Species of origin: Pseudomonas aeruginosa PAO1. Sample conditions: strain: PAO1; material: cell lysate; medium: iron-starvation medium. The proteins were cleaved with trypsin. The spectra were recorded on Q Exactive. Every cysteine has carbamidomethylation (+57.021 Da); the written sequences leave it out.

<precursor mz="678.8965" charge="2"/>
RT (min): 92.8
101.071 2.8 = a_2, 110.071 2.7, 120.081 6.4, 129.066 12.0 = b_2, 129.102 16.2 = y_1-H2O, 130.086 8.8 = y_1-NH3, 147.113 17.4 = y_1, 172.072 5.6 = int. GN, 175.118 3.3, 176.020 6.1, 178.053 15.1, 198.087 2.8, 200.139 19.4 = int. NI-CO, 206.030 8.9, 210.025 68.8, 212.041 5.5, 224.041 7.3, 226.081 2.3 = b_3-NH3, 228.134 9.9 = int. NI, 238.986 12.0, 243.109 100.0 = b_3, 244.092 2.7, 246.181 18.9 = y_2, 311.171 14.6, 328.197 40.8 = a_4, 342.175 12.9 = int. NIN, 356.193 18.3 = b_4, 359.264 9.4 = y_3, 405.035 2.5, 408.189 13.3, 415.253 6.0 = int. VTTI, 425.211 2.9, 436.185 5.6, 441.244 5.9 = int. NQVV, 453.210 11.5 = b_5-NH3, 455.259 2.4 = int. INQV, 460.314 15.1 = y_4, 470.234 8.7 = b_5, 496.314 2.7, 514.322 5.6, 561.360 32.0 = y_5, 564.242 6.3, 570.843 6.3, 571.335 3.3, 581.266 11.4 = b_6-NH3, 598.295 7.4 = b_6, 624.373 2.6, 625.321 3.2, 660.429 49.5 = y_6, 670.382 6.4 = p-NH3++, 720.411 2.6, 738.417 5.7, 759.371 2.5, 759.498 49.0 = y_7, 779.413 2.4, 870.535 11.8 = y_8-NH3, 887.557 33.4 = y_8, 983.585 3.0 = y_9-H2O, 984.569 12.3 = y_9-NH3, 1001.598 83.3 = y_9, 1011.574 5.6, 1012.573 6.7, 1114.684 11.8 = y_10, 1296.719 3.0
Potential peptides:
#1 AGNINQVVTTIVK (confidence 0.99)
Mods: none
Molecular formula: C59H105N17O19
Calculated monoisotopic mass: 1355.7773 Da
Precursor error: +0.9 ppm
Matched intensity: 73%
Source protein: Probable chemotaxis transducer (wspA, Q9HXT3)
Protein positions: 369-381
Protein's organism: Pseudomonas aeruginosa
Precursor neutral mass: 1355.778 Da